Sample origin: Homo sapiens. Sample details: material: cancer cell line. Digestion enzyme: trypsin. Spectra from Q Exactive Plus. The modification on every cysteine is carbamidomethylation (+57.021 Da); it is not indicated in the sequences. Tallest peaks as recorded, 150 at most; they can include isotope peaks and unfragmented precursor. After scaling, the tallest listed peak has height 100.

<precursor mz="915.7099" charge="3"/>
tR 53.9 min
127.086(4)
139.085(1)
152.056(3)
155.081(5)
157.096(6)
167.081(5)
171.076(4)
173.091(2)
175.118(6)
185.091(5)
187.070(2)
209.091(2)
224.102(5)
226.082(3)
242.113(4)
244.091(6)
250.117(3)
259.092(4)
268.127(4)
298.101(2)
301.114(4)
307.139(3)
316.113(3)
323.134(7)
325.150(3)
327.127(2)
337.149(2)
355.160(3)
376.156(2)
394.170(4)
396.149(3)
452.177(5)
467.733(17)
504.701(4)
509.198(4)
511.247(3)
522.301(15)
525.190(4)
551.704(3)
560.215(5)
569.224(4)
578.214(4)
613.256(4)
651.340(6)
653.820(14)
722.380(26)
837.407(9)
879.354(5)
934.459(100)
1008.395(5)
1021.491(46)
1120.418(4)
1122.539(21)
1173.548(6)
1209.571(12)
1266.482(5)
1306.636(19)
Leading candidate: QPNEGSS[Phospho]SQEEEGPSTSPDAESLFR
Reliability: possible
Other contenders: QPNEGSSS[Phospho]QEEEGPSTSPDAESLFR - possible
Protein match: Melanoma-associated antigen 4 (MAGEA4, P43358)
Peak assignments under the best match:
y8	934.459
y9	1021.491
y6	722.380
y10	1122.539
y8^2+	467.733
y4	522.301
y12^2+	653.820
y11	1209.571
y7	837.407
b3-NH3	323.134
y5	651.340
NE internal	244.091
y1	175.118
PS-CO internal	157.096
PS internal	185.091
PS-H2O internal	167.081
GPS-H2O internal	224.102
GP internal	155.081
b4-NH3	452.177
NEG internal	301.114
EE internal	259.092
b5-NH3	509.198
b6	613.256
GP-CO internal	127.086
GPS internal	242.113
EEG internal	316.113
y9^2+	511.247
NE-H2O internal	226.082
EEG-H2O internal	298.101
b2-NH3	209.091
EG internal	187.070